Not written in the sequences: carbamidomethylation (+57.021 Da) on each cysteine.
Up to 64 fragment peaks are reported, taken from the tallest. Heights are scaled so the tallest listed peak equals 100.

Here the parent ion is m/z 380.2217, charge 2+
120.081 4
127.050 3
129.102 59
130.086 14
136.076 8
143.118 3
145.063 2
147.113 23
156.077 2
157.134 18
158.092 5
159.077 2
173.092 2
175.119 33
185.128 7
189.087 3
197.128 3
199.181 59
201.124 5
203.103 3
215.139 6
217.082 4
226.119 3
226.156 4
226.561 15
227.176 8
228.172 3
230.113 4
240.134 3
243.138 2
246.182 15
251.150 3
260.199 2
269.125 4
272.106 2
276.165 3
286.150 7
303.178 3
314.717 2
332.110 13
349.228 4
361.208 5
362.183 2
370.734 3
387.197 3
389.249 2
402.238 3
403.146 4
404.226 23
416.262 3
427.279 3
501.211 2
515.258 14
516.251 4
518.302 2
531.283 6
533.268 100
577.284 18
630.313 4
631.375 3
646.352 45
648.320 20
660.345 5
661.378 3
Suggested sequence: IIEGTAR (60%); ILETAGR (5%)
Another sequence also explains some of the peaks.
Matched peaks (top candidate): 533.268 y5 | 199.181 a2 | 646.352 y6 | 175.119 y1 | 404.226 y4 | 515.258 y5-H2O | 227.176 b2 | 158.092 y1-NH3 | 230.113 int(GTA) | 387.197 y4-NH3 | 173.092 int(TA) | 159.077 int(GT)

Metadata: Taxon: Fervidobacterium pennivorans DSM 9078. Sample conditions: strain: DSM 9078; genome: CP003260. Cleavage enzyme: trypsin. Analysis was carried out on Orbitrap Exploris 480.